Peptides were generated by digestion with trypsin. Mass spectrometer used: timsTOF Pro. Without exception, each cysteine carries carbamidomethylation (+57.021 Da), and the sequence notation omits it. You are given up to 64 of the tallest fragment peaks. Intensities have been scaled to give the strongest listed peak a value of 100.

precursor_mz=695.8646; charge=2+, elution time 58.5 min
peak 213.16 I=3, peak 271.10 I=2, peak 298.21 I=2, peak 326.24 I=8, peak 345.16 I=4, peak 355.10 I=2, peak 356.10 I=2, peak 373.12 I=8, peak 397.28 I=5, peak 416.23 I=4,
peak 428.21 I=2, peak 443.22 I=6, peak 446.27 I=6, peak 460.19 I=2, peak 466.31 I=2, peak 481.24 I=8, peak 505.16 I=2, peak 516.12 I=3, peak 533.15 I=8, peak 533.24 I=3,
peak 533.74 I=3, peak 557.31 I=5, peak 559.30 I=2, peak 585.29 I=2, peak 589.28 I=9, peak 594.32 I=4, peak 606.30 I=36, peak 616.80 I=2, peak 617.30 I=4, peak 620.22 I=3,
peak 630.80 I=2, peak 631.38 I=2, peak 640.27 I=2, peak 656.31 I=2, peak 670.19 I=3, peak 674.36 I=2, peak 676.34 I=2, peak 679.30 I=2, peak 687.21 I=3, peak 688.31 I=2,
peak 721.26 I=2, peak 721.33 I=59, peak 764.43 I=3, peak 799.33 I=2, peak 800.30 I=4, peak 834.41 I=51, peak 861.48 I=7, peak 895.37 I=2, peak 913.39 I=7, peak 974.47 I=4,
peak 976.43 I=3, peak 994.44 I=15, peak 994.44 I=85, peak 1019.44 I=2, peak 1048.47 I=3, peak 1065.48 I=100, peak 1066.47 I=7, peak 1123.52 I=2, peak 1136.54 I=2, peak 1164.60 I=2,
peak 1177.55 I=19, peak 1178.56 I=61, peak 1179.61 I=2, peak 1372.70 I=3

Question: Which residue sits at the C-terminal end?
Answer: Residue: arginine (R).

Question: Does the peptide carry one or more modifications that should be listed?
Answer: Nope.

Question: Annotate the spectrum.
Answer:
213.16 b2
298.21 int LIA
326.24 b3
345.16 int IAC
397.28 b4
446.27 y4
460.19 int ACLD
533.24 y9^2
533.74 y9^2+i
557.31 b5
589.28 y5-NH3
606.30 y5
721.33 y6
834.41 y7
976.43 y8-H2O
994.44 y8
1065.48 y9
1178.56 y10

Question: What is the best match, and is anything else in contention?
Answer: VLIACLDCATVR - very strong, 99%

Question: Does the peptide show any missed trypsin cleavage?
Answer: Zero missed sites.

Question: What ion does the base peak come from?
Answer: m/z 1065.48 = y9; the last 9 residues (ACLDCATVR), charge 1+.

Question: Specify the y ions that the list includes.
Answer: y4, y5, y6, y7, y8, y9 and y10.